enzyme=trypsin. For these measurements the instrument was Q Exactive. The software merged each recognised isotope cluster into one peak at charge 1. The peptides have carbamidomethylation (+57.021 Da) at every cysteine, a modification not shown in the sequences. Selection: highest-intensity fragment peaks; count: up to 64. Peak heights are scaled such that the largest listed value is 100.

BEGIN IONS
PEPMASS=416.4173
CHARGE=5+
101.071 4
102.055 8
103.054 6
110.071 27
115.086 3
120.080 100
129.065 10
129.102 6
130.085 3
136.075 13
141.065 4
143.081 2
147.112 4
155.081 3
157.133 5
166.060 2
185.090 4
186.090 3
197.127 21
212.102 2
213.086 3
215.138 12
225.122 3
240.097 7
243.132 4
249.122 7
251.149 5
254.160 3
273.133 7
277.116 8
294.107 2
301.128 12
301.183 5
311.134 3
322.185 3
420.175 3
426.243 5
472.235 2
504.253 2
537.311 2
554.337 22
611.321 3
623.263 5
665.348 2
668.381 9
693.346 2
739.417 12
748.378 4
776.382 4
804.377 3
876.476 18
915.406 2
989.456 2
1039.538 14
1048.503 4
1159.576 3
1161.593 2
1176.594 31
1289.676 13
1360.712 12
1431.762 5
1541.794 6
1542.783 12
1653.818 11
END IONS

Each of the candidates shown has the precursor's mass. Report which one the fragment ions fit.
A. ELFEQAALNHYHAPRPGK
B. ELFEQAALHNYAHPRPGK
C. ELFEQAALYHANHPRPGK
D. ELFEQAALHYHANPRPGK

ELFEQAALHYHANPRPGK (D). b and y ion matches: 8 for A, 9 for B, 9 for C and 11 for D.

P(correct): 99%
Fragment assignments:
mz,ion
101.071,imm Q
102.055,a1
110.071,imm H
115.086,internal AA-28
120.080,imm F
129.102,y1-18
130.085,y1-17
136.075,imm Y
143.081,internal AA
147.112,y1
155.081,internal PG
212.102,internal NP
215.138,a2
225.122,b2-18
243.132,b2
249.122,internal FE-28
251.149,internal LH
254.160,internal PR
273.133,internal HY-28
277.116,internal FE
301.128,internal HY
301.183,y3
322.185,internal ALH
537.311,y5-17
554.337,y5
668.381,y6
739.417,y7
876.476,y8
1039.538,y9
1159.576,y10-17
1176.594,y10
1289.676,y11
1360.712,y12
1431.762,y13
1542.783,y14-17